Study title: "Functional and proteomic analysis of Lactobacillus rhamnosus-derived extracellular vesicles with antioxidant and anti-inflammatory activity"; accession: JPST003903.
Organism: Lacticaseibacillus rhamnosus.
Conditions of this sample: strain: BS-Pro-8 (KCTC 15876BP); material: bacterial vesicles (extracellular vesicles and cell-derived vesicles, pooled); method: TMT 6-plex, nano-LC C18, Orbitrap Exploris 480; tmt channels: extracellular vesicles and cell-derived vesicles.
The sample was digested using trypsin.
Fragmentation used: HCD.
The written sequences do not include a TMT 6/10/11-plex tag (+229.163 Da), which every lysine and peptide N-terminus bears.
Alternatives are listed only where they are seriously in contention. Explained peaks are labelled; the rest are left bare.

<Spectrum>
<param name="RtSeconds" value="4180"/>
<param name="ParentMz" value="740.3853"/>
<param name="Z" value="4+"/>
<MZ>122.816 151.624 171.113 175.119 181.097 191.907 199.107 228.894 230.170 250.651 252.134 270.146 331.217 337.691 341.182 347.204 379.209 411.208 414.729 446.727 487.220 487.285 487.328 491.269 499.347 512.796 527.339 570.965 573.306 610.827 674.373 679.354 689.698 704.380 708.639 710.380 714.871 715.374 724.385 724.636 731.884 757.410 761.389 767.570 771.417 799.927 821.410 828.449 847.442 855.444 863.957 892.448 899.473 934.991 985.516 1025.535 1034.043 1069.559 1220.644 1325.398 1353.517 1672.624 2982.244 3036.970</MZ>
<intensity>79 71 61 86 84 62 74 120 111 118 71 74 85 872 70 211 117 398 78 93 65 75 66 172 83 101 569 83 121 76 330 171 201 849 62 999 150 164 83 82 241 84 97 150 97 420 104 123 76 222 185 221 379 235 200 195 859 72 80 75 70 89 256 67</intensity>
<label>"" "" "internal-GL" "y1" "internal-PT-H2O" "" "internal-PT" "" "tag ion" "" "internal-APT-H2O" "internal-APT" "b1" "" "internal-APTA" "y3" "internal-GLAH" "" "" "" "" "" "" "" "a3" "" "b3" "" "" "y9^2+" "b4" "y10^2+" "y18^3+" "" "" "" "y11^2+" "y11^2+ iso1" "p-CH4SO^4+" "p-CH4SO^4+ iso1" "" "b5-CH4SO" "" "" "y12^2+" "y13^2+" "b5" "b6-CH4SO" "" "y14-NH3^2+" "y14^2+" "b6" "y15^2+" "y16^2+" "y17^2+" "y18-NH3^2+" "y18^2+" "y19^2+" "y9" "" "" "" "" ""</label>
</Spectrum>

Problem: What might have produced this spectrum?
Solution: TPVM(ox)M(ox)APTAAQGLAHSQGEKDTAR, confident, 99%

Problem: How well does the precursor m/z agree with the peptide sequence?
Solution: The mass error is +0.5 ppm, as the calculated m/z is 740.3849.

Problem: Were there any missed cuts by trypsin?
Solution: 1 skipped, after K20.

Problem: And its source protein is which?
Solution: L-lactate oxidase (BWR10_11275, A0AAX0JZX3), residues 86 to 109 (not unique: other genes encoding it, 2).

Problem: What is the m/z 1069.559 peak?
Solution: The ion y19^2+ gives the peak at m/z 1069.559; it corresponds to the last 19 residues (APTAAQGLAHSQGEKDTAR), charge 2+.